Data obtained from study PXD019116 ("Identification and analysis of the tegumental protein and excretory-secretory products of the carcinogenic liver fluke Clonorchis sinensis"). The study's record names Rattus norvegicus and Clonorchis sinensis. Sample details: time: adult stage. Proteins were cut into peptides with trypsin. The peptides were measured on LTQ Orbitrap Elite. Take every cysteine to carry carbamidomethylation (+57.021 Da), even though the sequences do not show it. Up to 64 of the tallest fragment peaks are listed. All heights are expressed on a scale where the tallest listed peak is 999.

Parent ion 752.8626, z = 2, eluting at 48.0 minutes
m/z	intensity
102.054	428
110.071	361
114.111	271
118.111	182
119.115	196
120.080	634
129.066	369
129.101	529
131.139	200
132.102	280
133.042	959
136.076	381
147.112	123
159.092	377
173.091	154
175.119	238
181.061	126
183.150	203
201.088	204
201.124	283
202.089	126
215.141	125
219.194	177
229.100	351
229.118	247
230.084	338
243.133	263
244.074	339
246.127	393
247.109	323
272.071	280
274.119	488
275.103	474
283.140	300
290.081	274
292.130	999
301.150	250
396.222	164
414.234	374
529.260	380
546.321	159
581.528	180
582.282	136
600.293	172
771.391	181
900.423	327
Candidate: DGKLDLEELAECL
Confidence in the match: firm, 99%
Formula: C63H105N15O25S; Monoisotopic mass: 1503.7127 Da; Precursor mass error: -1.3 ppm; Share of listed intensity explained: 36%; Backbone bonds with an ion: 7 of 12; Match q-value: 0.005; Species: Clonorchis sinensis; Order not shown by the fragments: D1-K3, L6-E7, L9-E11
Ions assigned: [(102.054, "imm(E)"), (132.102, "y1"), (133.042, "imm(C(cam))"), (274.119, "y2-H2O"), (283.140, "b3-H2O"), (292.130, "y2"), (301.150, "b3"), (396.222, "b4-H2O"), (414.234, "b4"), (529.260, "b5"), (771.391, "b7"), (900.423, "b8")]